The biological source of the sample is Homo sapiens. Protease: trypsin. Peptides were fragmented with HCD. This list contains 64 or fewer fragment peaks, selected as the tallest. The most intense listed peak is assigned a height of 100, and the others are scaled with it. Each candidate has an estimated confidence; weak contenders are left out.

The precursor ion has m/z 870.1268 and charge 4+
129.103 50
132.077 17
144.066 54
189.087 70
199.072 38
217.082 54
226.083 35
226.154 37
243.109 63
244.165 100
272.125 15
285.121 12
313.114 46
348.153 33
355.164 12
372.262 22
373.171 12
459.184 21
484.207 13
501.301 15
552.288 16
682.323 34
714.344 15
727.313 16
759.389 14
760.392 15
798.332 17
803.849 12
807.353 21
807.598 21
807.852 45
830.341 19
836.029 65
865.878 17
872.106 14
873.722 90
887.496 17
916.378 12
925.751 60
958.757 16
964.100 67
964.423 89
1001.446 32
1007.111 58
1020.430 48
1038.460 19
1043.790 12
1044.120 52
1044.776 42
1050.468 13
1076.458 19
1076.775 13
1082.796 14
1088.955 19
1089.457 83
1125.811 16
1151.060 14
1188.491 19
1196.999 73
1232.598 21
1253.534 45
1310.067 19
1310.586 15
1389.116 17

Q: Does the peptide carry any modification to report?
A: No, nothing to report.

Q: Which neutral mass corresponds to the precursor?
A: 3476.478 Da, obtained as 4 × (m/z − 1.00728).

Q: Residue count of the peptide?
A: 30 residues.

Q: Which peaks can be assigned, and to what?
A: 244.165 is y2 | 873.722 is y22^3 | 1196.999 is y20^2 | 189.087 is a2 | 964.100 is y25^3 | 836.029 is y21^3 | 243.109 is int(NQ) | 925.751 is y24^3 | 1007.111 is y26^3 | 217.082 is b2 | 129.103 is y1-H2O | 1020.430 is y17^2 | 313.114 is b3-H2O | 1253.534 is y21^2 | 199.072 is b2-H2O | 226.154 is y2-H2O | 682.323 is y11^2 | 372.262 is y3 | 1232.598 is y10 | 459.184 is b4 | 1188.491 is y20-NH3^2 | 1088.955 is y18^2 | 1310.067 is y22^2 | 865.878 is p-NH3^4 | 887.496 is y7 | 798.332 is y20^3 | 552.288 is y9^2 | 501.301 is y4 | 272.125 is int(DGV) | 759.389 is y6 | 803.849 is b15-H2O^2

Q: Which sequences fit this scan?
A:
1. DTNQEDGVIISEHGEDEMDMESEKEEEKPK (99%)

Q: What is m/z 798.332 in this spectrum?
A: m/z 798.332 corresponds to y20^3, i.e. the last 20 residues (SEHGEDEMDMESEKEEEKPK), charge 3+.

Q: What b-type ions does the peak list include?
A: b2 and b4.

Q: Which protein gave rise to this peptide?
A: PAX3- and PAX7-binding protein 1 (PAXBP1, Q9Y5B6), residues 170 to 199.